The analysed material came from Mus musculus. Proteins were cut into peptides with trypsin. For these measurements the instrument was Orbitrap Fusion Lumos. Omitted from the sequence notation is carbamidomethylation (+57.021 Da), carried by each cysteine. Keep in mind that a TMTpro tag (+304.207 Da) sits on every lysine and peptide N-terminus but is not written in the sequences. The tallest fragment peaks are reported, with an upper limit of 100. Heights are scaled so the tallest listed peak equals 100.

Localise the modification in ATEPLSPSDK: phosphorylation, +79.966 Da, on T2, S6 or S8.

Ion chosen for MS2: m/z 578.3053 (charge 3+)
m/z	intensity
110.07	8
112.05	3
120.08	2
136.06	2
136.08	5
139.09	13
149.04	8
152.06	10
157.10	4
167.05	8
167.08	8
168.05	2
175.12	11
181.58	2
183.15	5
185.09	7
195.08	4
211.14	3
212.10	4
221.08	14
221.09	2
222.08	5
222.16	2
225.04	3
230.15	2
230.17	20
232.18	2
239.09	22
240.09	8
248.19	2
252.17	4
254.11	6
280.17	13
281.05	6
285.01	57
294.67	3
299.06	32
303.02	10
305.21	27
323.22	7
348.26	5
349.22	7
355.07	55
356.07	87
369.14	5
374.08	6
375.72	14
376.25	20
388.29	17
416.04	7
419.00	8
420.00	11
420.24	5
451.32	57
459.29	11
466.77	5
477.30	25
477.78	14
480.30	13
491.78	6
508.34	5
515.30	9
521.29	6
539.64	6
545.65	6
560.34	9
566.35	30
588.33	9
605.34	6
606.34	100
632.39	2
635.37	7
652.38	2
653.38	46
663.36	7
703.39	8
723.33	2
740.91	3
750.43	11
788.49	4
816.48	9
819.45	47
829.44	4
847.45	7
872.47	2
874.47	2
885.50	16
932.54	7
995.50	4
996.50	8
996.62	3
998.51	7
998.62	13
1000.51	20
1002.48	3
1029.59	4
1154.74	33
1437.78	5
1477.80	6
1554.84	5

It is on S6, making the peptide ATEPLS(ph)PSDK. The modification must be on S6, not on S8, to fit y4(2+) at 375.72, y3 at 653.38 and y4 at 750.43. Putting the modification on S6 matches b2 at 477.30, b3 at 606.34 and b5 at 816.48; putting it on T2 does not.

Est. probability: 99%
Identified fragments: 451.32 = y1, 566.35 = y2, 653.38 = y3, 750.43 = y4, 375.72 = y4(2+), 376.25 = b1, 477.30 = b2, 606.34 = b3, 703.39 = b4, 816.48 = b5, 635.37 = y3-H2O, 819.45 = y5-H3PO4, 932.54 = y6-H3PO4, 466.77 = y6-H3PO4(2+), 1029.59 = y7-H3PO4, 515.30 = y7-H3PO4(2+), 459.29 = b2-H2O, 588.33 = b3-H2O, 885.50 = b6-H3PO4, 348.26 = a1, 788.49 = a5, 545.65 = parent-H3PO4(3+), 305.21 = cleaved tag